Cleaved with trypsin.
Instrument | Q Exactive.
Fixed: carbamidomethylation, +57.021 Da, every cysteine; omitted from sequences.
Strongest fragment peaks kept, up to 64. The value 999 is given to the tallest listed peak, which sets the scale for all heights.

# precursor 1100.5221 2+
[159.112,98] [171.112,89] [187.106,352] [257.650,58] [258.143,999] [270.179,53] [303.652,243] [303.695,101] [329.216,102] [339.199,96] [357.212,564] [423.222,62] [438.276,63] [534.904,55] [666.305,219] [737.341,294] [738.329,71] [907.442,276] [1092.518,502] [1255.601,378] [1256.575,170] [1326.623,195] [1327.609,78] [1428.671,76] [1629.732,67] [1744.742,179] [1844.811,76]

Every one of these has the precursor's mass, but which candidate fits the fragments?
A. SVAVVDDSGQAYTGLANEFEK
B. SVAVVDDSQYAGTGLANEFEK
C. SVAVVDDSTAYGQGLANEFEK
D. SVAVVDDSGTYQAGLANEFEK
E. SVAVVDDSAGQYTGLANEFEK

C, sequence SVAVVDDSTAYGQGLANEFEK. The b and y ions that match come to 9 for A, 9 for B, 12 for C, 9 for D and 9 for E.

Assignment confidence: very high
Peak annotations: {"y3 +FEK": 423.222, "y5 +NE": 666.305, "y6 +A": 737.341, "y8 +GL": 907.442, "y10 +GQ": 1092.518, "y11 +Y": 1255.601, "y12 +A": 1326.623, "y15 +DST": 1629.732, "y16 +D": 1744.742, "b2 +SV": 187.106, "b3 +A": 258.143, "b4 +V": 357.212, "b4-H2O": 339.199, "a2": 159.112, "a4": 329.216, "internal-VA": 171.112, "internal-VAV": 270.179}